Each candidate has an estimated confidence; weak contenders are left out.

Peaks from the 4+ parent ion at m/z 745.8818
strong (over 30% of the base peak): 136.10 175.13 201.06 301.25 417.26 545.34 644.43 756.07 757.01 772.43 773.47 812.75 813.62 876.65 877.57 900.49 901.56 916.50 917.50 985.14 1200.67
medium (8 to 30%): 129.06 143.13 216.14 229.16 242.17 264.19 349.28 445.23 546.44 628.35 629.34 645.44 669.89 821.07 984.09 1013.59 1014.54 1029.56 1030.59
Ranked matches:
1. DNTVHDLRQQMTALQSQLQQVQLER isolated at M+1 (confidence 85%)
PTMs: none | Elemental formula: C123H207N41O43S | Matched intensity: 44% | Protein match: Golgin subfamily A member 3 (Golga3, P55937) | Observed mass: 2979.498 Da (M+1 peak) | Order not shown by the fragments: D1-M11, T12-A13, L14-Q15, S16-Q17, L23-E24
Labelled peaks: b13^2 756.07; y7 900.49; y6 772.43; b14^2 or b21^3 812.75; b15^2 876.65; y3 417.26; y5 644.43; y4 545.34; y6 13C 773.47; y1 175.13; b17^2 984.09; y8 1013.59; b11^2 669.89; y5 13C 645.44

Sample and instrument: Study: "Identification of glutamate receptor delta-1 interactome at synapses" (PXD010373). Organism: Mus musculus. Sample details: strain: Swiss; material: brain synaptic membrane fraction; time: postnatal day 15; extract: immunoprecipitation, on-bead tryptic digest. Proteins were cut into peptides with trypsin. Acquisition: HCD on Orbitrap Fusion Lumos. Fragments were measured at unit resolution, so match them within 0.5 m/z.